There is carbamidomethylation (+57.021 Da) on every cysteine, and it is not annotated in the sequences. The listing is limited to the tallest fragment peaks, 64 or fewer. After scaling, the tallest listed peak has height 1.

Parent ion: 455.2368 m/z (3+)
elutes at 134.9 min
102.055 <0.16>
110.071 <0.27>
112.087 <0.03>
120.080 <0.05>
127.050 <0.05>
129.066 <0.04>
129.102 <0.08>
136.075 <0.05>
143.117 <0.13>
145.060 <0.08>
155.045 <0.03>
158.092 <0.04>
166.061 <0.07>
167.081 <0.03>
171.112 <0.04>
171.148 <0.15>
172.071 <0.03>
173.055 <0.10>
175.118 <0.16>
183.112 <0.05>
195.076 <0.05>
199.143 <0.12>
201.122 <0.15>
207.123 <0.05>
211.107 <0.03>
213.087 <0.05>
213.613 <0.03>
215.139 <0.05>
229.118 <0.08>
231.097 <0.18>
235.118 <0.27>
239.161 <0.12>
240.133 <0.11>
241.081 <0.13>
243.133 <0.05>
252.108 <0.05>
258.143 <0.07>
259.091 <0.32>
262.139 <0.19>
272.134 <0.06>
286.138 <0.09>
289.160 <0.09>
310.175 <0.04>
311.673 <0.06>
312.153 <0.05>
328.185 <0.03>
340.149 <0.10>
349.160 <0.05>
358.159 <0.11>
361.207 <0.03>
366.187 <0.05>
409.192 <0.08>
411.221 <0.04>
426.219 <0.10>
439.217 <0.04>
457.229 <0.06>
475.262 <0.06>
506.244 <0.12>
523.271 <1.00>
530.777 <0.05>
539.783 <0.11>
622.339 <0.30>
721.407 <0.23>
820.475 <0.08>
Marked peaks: {"175.118": "y(1)", "289.160": "y(2)", "426.219": "y(3)", "213.613": "y(3)++", "523.271": "y(4)", "262.139": "y(4)++", "622.339": "y(5)", "311.673": "y(5)++", "721.407": "y(6)", "361.207": "y(6)++", "820.475": "y(7)", "475.262": "y(8)++", "539.783": "y(9)++", "173.055": "b(2)", "286.138": "b(3)", "158.092": "y(1)-NH3", "272.134": "y(2)-NH3", "409.192": "y(3)-NH3", "506.244": "y(4)-NH3", "530.777": "y(9)-H2O++", "155.045": "b(2)-H2O", "145.060": "a(2)", "258.143": "a(3)", "143.117": "internal GI-CO", "171.112": "internal GI", "171.148": "internal VV-CO", "199.143": "internal VV", "201.122": "internal EV-CO", "207.123": "internal PH-CO", "211.107": "internal EV-H2O", "215.139": "internal IE-CO", "229.118": "internal EV", "231.097": "internal EE-CO", "235.118": "internal PH", "241.081": "internal EE-H2O", "243.133": "internal IE", "252.108": "internal HN", "259.091": "internal EE", "310.175": "internal EVV-H2O", "328.185": "internal EVV", "340.149": "internal EEV-H2O", "349.160": "internal PHN", "358.159": "internal EEV", "457.229": "internal EEVV", "102.055": "immonium E", "110.071": "immonium H", "112.087": "immonium R-NH3"}
Top candidate: DGIEEVVVPHNR (confidence 99%)
Mods: none; Precursor error: -0.4 ppm; Explained intensity: 86%; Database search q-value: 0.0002; Protein match: BMA-LGC-34, isoform a (Bma-lgc-34, A0A1P6C6I1); Residues: 110-121; Neutral mass: 1362.689 Da; Residues the ladder does not order: D1-G2

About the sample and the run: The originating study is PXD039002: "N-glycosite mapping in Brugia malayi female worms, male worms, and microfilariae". Sampled organism(s): Brugia malayi. Experimental condition: material: whole worms; time: adult male; treatment: PNGase F deglycosylation in 18O water; extract: total tryptic peptides (no enrichment). Peptides were produced with trypsin as the protease. The peptides were measured on Q Exactive.